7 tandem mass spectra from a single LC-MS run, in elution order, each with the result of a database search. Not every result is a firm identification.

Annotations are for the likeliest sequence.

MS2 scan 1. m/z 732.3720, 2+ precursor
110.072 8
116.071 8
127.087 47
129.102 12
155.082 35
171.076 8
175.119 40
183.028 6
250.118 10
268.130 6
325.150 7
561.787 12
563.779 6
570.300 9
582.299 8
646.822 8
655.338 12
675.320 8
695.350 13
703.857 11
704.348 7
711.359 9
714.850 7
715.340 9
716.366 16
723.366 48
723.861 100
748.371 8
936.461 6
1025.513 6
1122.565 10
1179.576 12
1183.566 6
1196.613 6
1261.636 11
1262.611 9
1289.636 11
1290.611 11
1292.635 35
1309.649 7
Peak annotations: 175.119 y1 | 716.366 y7 | 570.300 y11²⁺ | 1196.613 y12 | 1309.649 y13 | 655.338 y13²⁺ | 703.857 y14²⁺ | 155.082 b2 | 268.130 b3 | 325.150 b4 | 748.371 b8 | 1289.636 b14 | 1025.513 y10-NH3 | 1122.565 y11-NH3 | 561.787 y11-NH3²⁺ | 1179.576 y12-NH3 | 1292.635 y13-NH3 | 646.822 y13-NH3²⁺ | 695.350 y14-NH3²⁺ | 250.118 b3-H2O | 127.087 a2 | 1261.636 a14 | 723.366 precursor-H2O²⁺ | 723.861 precursor-NH3²⁺ | 171.076 int P(+15.99)G
Suggested sequence: GPP(+15.99)GPP(+15.99)GRP(+15.99)GNSGIR
Confidence: 40%
Other contenders: anything else - 60%

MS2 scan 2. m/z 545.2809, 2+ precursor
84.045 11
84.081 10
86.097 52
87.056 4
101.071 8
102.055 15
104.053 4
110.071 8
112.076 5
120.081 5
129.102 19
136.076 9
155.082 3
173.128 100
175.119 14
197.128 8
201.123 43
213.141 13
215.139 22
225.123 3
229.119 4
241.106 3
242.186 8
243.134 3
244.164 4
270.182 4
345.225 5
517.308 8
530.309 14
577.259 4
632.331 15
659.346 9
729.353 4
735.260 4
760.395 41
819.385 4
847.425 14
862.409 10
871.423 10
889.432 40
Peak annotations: 175.119 y1 | 345.225 y3 | 530.309 y5 | 659.346 y6 | 760.395 y7 | 889.432 y8 | 201.123 b2 | 871.423 y8-H2O | 173.128 a2 | 215.139 int LE-CO | 225.123 int LE-H2O | 243.134 int LE | 84.045 immonium E-H2O | 86.097 immonium L/I | 87.056 immonium N | 102.055 immonium E
Suggested sequence: SLETENAGLR
Confidence: 90%
Modified residues: none; Molecular formula: C44H76N14O18

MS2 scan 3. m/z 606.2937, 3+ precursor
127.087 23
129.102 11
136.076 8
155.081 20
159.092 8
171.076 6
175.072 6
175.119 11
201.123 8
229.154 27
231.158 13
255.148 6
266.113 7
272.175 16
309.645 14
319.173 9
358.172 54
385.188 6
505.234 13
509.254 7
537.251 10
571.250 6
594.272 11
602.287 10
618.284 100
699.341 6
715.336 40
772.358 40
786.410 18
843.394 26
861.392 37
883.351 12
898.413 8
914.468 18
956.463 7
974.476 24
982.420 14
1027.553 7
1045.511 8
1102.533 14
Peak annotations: 175.119 y1 | 319.173 y3 | 505.234 y5 | 618.284 y6 | 309.645 y6²⁺ | 715.336 y7 | 358.172 y7²⁺ | 772.358 y8 | 843.394 y9 | 155.081 b2 | 537.251 b6 | 594.272 b7 | 861.392 b10 | 974.476 b11 | 1045.511 b12 | 1102.533 b13 | 127.087 a2 | 509.254 a6 | 171.076 int P(+15.99)G
Suggested sequence: GPPGPMGPP(+15.99)GLAGPP(+15.99)GESGR
Confidence: 65%
Other contenders: anything else - 35%

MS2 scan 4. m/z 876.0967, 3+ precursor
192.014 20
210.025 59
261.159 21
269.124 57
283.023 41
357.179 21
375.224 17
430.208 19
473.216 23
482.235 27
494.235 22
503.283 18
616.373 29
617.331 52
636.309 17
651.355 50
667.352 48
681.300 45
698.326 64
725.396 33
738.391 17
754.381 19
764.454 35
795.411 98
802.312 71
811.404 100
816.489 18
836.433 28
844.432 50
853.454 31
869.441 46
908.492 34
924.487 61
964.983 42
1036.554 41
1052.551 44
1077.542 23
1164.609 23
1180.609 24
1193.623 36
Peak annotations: 667.352 y7 | 754.381 y8 | 811.404 y9 | 924.487 y10 | 1052.551 y12 | 1180.609 y13 | 844.432 y19²⁺ | 964.983 y22²⁺ | 1077.542 y25²⁺ | 473.216 b5 | 698.326 b8 | 681.300 b8-NH3 | 269.124 int PGN | 482.235 int PAGQQ | 494.235 int PGNPGA
Suggested sequence: GFPGNPGAPGSPGPAGQQGAIGSP(+15.99)GPAGPR
Confidence: 15%
Other contenders: GFPGNPGAPGSP(+15.99)GPAGQQGAIGSPGPAGPR - 10%; GFPGNPGAP(+15.99)GSPGPAGQQGAIGSPGPAGPR - 5%; anything else - 70%

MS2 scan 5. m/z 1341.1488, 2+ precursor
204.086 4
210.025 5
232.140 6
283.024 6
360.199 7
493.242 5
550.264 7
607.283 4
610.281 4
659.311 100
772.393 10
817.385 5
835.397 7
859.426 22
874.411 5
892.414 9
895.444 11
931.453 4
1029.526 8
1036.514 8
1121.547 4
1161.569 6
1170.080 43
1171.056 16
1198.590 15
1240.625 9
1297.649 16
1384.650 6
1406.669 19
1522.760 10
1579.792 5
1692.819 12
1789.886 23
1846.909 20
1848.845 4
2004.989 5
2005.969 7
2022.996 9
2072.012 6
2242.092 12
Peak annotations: 232.140 y2 | 360.199 y3 | 659.311 y6 | 772.393 y7 | 859.426 y8 | 1029.526 y10 | 1240.625 y12 | 1297.649 y13 | 1522.760 y15 | 1579.792 y16 | 1692.819 y17 | 1789.886 y18 | 895.444 y18²⁺ | 1846.909 y19 | 2072.012 y21 | 1036.514 y21²⁺ | 2242.092 y23 | 1121.547 y23²⁺ | 1170.080 y24²⁺ | 1198.590 y25²⁺ | 610.281 b7 | 835.397 b9 | 892.414 b10 | 1384.650 b15 | 2022.996 b22 | 1161.569 y24-NH3²⁺ | 817.385 b9-H2O | 874.411 b10-H2O | 2004.989 b22-H2O | 2005.969 b22-NH3 | 493.242 int PP(+15.99)GPQ | 550.264 int PP(+15.99)GPQG
Suggested sequence: GDIGPP(+15.99)GPQGPP(+15.99)GPQGPNGLSIP(+15.99)GEQGR
Confidence: 70%
Other contenders: anything else - 30%

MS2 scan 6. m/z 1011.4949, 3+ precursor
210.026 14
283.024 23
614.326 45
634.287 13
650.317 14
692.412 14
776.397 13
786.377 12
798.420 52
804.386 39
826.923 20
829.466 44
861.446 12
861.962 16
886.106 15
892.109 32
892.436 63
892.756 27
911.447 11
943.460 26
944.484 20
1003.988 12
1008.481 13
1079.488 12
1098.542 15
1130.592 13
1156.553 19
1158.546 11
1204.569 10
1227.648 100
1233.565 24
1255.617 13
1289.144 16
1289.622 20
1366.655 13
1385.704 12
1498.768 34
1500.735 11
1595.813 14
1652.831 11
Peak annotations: 692.412 y6 | 829.466 y7 | 944.484 y8 | 1130.592 y10 | 1227.648 y11 | 614.326 y11²⁺ | 1385.704 y13 | 1498.768 y14 | 1595.813 y15 | 798.420 y15²⁺ | 1652.831 y16 | 826.923 y16²⁺ | 892.436 y17²⁺ | 1289.144 y26²⁺ | 943.460 y29³⁺ | 1008.481 b11 | 1003.988 y20-H2O²⁺
Suggested sequence: GFPGPP(+15.99)GPDGLPGSMGPP(+15.99)GTPSVDHGFLVTR
Confidence: 15%
Other contenders: GFP(+15.99)GPPGPDGLPGSMGPP(+15.99)GTPSVDHGFLVTR - 15%; anything else - 70%

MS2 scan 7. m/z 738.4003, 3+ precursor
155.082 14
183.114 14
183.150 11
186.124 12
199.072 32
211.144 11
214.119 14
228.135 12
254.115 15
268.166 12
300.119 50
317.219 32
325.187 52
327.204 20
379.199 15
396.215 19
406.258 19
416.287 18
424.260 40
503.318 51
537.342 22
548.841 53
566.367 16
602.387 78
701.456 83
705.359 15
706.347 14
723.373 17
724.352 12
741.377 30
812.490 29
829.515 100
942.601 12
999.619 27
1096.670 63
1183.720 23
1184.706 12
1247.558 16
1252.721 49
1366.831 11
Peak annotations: nothing assigned
Suggested sequence: not identified

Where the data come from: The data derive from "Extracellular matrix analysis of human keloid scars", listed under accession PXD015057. The biological source of the sample is Homo sapiens. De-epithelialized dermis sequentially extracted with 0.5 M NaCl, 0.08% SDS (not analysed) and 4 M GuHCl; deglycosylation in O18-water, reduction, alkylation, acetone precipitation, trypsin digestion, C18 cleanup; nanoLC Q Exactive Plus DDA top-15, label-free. The enzyme used for digestion was trypsin.